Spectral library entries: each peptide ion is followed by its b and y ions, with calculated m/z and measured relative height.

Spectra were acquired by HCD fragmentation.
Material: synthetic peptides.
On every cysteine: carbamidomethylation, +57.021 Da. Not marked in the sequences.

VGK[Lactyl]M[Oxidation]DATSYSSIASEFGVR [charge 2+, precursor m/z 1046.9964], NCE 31
MZ: 357.213 intensity: 100.0 ann: b3; MZ: 765.389 intensity: 62.2 ann: y7; MZ: 175.119 intensity: 44.5 ann: y1; MZ: 1403.680 intensity: 40.1 ann: y13; MZ: 1052.537 intensity: 37.7 ann: y10; MZ: 331.209 intensity: 35.8 ann: y3; MZ: 1302.632 intensity: 35.5 ann: y12; MZ: 619.276 intensity: 34.0 ann: b5; MZ: 694.352 intensity: 28.4 ann: y6; MZ: 504.249 intensity: 24.3 ann: b4;
MZ: 478.277 intensity: 23.9 ann: y4; MZ: 1215.600 intensity: 20.6 ann: y11; MZ: 878.473 intensity: 16.7 ann: y8; MZ: 965.505 intensity: 14.6 ann: y9; MZ: 608.304 intensity: 12.1 ann: y11(2+); MZ: 791.360 intensity: 11.8 ann: b7; MZ: 1474.717 intensity: 10.9 ann: y14; MZ: 607.320 intensity: 10.0 ann: y5; MZ: 808.361 intensity: 9.2 ann: b15(2+); MZ: 702.344 intensity: 9.2 ann: y13(2+);
MZ: 690.313 intensity: 8.8 ann: b6; MZ: 878.392 intensity: 8.5 ann: b8; MZ: 274.187 intensity: 7.8 ann: y2; MZ: 1041.456 intensity: 7.2 ann: b9; MZ: 1589.744 intensity: 6.6 ann: y15; MZ: 997.462 intensity: 5.7 ann: y18(2+); MZ: 608.264 intensity: 5.0 ann: b11(2+); MZ: 743.840 intensity: 3.1 ann: b14(2+); MZ: 1399.641 intensity: 3.1 ann: b13; MZ: 959.941 intensity: 1.3 ann: b18(2+);
MZ: 483.256 intensity: 1.2 ann: y9(2+); MZ: 868.893 intensity: 0.9 ann: y16(2+)

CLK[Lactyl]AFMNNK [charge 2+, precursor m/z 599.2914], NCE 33
MZ: 724.345 intensity: 100.0 ann: y6; MZ: 924.461 intensity: 82.3 ann: y7; MZ: 653.308 intensity: 61.0 ann: y5; MZ: 375.199 intensity: 44.1 ann: y3; MZ: 506.239 intensity: 40.6 ann: y4; MZ: 261.156 intensity: 35.0 ann: y2; MZ: 147.113 intensity: 24.1 ann: y1; MZ: 462.734 intensity: 6.8 ann: y7(2+); MZ: 1037.545 intensity: 6.7 ann: y8; MZ: 274.122 intensity: 6.5 ann: b2

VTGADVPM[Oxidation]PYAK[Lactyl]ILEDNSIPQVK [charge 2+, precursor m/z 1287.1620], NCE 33
MZ: 471.293 intensity: 100.0 ann: y4; MZ: 444.209 intensity: 22.0 ann: b5; MZ: 1142.605 intensity: 13.6 ann: y10; MZ: 1786.958 intensity: 11.7 ann: y15; MZ: 1255.689 intensity: 10.3 ann: y11; MZ: 246.181 intensity: 7.9 ann: y2; MZ: 785.452 intensity: 7.6 ann: y7; MZ: 201.123 intensity: 7.5 ann: b2; MZ: 1016.027 intensity: 6.4 ann: y17(2+); MZ: 1029.521 intensity: 6.4 ann: y9;
MZ: 543.277 intensity: 6.4 ann: b6; MZ: 1455.805 intensity: 5.9 ann: y12; MZ: 1526.842 intensity: 5.3 ann: y13; MZ: 900.479 intensity: 4.7 ann: y8; MZ: 329.182 intensity: 4.5 ann: b4; MZ: 584.377 intensity: 3.9 ann: y5; MZ: 787.365 intensity: 3.2 ann: b8; MZ: 671.409 intensity: 3.2 ann: y6; MZ: 147.113 intensity: 3.0 ann: y1; MZ: 893.983 intensity: 2.7 ann: y15(2+);
MZ: 374.240 intensity: 2.5 ann: y3